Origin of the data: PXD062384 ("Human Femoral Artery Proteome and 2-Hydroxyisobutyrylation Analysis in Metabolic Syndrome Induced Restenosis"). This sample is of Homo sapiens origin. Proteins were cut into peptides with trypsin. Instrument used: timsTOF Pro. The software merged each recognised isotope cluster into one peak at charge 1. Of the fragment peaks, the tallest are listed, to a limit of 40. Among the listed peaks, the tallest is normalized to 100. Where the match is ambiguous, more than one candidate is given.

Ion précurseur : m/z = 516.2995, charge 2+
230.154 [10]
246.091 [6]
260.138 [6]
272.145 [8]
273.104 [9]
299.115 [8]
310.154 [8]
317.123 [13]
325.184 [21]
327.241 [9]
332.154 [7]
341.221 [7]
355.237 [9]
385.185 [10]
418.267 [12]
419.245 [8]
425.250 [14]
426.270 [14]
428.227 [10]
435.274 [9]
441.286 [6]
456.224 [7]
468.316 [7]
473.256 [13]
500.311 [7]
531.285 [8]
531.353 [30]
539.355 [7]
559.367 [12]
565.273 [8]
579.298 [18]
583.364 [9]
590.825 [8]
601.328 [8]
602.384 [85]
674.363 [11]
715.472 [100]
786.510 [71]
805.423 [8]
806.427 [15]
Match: GGMALALAVTK, probability 0.99
Modifications: none; Monoisotopic mass: 1030.5845 Da; Error: -0.1 ppm; Intensity explained: 51%; Cleavages seen: 5 of 10; Protein's organism: Homo sapiens; Order taken from the database: G1-M3, A8-K11
Peak labels: y4 (418.267) | y5 +L (531.353) | y6 +A (602.384) | y7 +L (715.472) | y8 +A (786.510) | b3 +GGM (246.091) | b4-H2O (299.115) | internal ALAV (355.237)